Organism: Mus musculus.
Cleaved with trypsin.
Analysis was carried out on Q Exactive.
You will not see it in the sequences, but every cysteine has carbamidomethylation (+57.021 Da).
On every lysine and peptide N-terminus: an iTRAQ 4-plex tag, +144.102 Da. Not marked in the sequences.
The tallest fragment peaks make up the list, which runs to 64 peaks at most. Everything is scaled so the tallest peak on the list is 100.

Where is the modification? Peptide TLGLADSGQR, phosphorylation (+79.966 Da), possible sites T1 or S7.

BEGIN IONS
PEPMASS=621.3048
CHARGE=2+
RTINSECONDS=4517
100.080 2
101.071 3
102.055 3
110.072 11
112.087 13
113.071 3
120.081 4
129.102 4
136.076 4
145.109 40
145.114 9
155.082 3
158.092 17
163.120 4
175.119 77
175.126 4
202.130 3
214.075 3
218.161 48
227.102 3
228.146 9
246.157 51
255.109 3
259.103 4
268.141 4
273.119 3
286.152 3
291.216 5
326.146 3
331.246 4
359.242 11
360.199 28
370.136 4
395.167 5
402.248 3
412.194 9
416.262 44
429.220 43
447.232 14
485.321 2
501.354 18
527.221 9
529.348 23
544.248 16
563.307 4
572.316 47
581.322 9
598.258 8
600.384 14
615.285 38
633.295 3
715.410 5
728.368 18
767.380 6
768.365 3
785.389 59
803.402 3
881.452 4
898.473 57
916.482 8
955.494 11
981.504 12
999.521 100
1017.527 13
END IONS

With the modification at S7, the peptide reads TLGLADS(+79.97)GQR. Ion(s) b1 at 246.157, b3 at 416.262 and b4 at 529.348: match for S7, no match for T1.

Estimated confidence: 0.99
Assigned peaks: 175.119 is y1 | 360.199 is y3 | 246.157 is b1 | 359.242 is b2 | 416.262 is b3 | 529.348 is b4 | 600.384 is b5 | 715.410 is b6 | 158.092 is y1-NH3 | 286.152 is y2-NH3 | 429.220 is y4-H3PO4 | 544.248 is y5-H3PO4 | 615.285 is y6-H3PO4 | 728.368 is y7-H3PO4 | 785.389 is y8-H3PO4 | 898.473 is y9-H3PO4 | 218.161 is a1 | 331.246 is a2 | 501.354 is a4 | 572.316 is prec-H3PO4^2 | 101.071 is imm Q | 112.087 is imm R-NH3 | 145.109 is tag ion